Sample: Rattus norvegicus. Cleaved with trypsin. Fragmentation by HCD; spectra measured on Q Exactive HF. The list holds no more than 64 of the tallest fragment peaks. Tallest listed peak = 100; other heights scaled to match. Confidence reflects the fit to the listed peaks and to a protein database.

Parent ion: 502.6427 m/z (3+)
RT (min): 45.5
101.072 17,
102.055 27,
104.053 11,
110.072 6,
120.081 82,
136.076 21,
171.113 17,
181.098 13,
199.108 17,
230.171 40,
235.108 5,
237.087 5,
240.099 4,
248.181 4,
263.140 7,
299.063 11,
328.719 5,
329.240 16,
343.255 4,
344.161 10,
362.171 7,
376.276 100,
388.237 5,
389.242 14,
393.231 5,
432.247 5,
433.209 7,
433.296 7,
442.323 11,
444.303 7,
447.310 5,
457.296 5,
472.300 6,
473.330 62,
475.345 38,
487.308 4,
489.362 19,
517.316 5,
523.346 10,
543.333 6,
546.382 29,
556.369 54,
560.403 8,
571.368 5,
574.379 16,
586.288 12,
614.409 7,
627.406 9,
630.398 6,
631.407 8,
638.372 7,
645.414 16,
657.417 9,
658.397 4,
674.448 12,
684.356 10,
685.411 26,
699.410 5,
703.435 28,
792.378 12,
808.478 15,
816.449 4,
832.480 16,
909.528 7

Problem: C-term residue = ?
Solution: It is lysine (K).

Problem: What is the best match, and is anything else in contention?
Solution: (tmt)-VLNFEQAVK(tmt) (99%)

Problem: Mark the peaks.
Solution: y1 at 376.28, y2 at 475.35, y3 at 546.38, y4 at 674.45, y8(3+) at 393.23, b1 at 329.24, b2 at 442.32, b3 at 556.37, b4 at 703.44, b5 at 832.48, y4-NH3 at 657.42, int AV at 171.11, immonium Q at 101.07, immonium E at 102.06, immonium F at 120.08, cleaved tag at 230.17